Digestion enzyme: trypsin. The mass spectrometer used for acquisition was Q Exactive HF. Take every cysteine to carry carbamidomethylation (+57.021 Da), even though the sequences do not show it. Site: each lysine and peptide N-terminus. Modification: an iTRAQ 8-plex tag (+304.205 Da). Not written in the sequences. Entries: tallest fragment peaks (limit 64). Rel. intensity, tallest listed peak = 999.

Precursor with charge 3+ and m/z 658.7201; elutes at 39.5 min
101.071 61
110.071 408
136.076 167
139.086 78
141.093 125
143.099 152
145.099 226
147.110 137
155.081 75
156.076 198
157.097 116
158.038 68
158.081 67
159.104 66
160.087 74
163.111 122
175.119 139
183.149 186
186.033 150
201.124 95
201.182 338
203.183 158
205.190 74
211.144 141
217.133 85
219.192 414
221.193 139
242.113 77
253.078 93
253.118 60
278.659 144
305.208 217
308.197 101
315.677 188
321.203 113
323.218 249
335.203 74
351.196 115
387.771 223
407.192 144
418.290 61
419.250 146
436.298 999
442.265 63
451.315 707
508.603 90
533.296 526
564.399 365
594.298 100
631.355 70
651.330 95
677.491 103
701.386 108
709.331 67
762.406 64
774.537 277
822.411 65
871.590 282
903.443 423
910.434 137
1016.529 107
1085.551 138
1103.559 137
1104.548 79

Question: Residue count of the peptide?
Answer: 13 residues in total.

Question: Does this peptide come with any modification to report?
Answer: Modifications to report: none.

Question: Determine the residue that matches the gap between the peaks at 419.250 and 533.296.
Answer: The distance between the peaks is 114.046, which fits the residue mass of asparagine (N), 114.043.

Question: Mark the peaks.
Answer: 436.298 is y5++; 451.315 is y1+; 533.296 is b2+; 903.443 is b6+; 564.399 is y2+; 871.590 is y5+; 774.537 is y4+; 387.771 is y4++; 183.149 is int(PI-CO); 419.250 is b1+; 211.144 is int(PI); 1085.551 is b8-H2O+; 1103.559 is b8+; 701.386 is b4+; 1016.529 is b7+; 308.197 is int(PPI); 201.124 is int(LS)

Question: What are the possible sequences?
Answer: NNPASDLSPPIIK
Est. probability: 99%

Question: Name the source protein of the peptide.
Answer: Rap1 GTPase-GDP dissociation stimulator 1-B (C7M84_016834, A0A3R7PAF4), residues 283 to 295.

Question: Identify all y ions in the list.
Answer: y1, y2, y4 and y5.

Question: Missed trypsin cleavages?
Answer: No.